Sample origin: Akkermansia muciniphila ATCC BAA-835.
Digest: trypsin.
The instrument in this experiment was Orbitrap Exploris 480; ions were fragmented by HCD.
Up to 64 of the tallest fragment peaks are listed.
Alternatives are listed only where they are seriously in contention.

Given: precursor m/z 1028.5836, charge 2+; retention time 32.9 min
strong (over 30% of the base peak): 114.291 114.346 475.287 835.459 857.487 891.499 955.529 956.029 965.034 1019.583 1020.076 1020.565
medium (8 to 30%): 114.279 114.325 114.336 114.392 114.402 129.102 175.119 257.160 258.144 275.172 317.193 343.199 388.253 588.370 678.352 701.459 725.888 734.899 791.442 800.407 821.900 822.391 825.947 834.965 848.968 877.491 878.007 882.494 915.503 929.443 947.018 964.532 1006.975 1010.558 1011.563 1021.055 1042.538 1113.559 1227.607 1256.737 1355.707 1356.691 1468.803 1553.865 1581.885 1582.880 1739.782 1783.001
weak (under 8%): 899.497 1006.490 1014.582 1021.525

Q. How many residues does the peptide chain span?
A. Its length is 17 residues.

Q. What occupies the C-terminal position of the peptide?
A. Lysine (K)

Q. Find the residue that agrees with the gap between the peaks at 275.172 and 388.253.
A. The gap is 113.081, which matches leucine or isoleucine (L/I), residue mass 113.084.

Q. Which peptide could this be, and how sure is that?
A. KVDWRDELANKLISIQK 0.99

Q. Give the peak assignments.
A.
129.10 → y1-H2O
257.16 → y2-H2O
258.14 → y2-NH3
275.17 → y2
343.20 → b3
388.25 → y3
475.29 → y4
588.37 → y5
678.35 → b11++
701.46 → y6
725.89 → b12-H2O++
734.90 → b12++
791.44 → b13++
800.41 → b6
825.95 → b14-H2O++
834.97 → b14++
835.46 → b14++ 13C
848.97 → y14-NH3++
857.49 → y14++
882.49 → b15-H2O++
891.50 → b15++
929.44 → b7
947.02 → b16-NH3++
955.53 → b16++
956.03 → y16-NH3++
964.53 → y16++
965.03 → y16++ 13C
1019.58 → parent-H2O++
1020.08 → parent-NH3++
1042.54 → b8
1113.56 → b9
1227.61 → b10
1256.74 → y11
1355.71 → b11
1468.80 → b12
1581.89 → b13
1582.88 → b13 13C

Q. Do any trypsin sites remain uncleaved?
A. 3 left uncut: after K1, R5 and K11.

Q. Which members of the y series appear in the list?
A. y2, y3, y4, y5, y6, y11, y14 and y16.